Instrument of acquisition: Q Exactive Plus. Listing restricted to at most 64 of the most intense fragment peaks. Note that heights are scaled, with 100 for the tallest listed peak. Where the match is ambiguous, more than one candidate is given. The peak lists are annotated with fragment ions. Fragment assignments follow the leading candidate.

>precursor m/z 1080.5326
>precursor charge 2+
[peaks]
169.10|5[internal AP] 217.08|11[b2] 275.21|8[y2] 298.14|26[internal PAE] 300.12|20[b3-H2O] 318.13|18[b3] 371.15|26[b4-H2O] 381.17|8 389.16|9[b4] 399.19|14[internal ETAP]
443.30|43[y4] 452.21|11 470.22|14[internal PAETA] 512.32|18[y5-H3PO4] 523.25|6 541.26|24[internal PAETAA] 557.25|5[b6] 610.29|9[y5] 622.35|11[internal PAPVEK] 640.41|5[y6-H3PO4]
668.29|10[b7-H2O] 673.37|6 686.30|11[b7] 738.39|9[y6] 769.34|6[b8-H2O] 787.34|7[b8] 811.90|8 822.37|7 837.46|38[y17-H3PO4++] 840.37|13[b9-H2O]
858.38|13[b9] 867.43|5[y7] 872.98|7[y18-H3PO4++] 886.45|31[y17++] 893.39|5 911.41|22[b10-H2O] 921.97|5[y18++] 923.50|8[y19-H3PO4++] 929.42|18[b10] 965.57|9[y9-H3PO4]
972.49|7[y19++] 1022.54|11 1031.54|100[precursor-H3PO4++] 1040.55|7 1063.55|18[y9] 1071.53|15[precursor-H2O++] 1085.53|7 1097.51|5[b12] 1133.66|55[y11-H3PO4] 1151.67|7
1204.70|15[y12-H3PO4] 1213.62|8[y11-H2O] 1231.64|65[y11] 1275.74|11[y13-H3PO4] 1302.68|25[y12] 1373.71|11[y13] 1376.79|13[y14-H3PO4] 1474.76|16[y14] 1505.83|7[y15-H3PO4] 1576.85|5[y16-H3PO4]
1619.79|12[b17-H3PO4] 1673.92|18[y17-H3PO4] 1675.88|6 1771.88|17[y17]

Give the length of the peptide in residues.
Peptide length = 21 residues.

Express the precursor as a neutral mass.
Taking the proton mass 1.00728 off the m/z and then multiplying by 2 gives 2159.051 Da.

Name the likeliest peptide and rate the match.
SETAPAETAAPAPVEKS(+79.97)PAKK
Confidence: 99%

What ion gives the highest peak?
The ion precursor-H3PO4++ accounts for m/z 1031.54: the whole peptide after loss of phosphoric acid.